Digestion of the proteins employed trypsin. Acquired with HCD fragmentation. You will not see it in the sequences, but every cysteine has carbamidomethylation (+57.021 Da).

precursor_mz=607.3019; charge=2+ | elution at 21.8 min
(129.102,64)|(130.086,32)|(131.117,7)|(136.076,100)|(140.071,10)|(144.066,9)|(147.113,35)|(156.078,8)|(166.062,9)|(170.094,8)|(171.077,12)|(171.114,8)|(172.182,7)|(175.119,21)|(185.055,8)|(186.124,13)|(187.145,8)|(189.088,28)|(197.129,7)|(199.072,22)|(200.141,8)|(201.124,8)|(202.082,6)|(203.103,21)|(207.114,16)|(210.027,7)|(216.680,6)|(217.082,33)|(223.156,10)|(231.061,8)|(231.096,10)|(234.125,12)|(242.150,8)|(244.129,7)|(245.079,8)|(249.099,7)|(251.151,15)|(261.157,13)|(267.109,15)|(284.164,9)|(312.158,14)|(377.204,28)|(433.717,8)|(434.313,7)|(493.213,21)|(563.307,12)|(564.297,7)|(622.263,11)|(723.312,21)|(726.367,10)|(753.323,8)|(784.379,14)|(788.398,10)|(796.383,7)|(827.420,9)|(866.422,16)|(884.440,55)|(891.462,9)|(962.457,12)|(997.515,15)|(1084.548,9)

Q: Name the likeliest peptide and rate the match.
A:
1. DTLGTYSVTEK [confident]

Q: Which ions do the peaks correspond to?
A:
136.08: imm Y
129.10: y1-H2O
884.44: y8
147.11: y1
217.08: b2
130.09: y1-NH3
189.09: a2
377.20: y3
199.07: b2-H2O
203.10: int(TE-CO)
866.42: y8-H2O
997.52: y9
312.16: b3-H2O
563.31: y5
726.37: y6
231.10: int(TE)
827.42: y7
433.72: y8-H2O++
171.11: int(LG)
201.12: int(VT)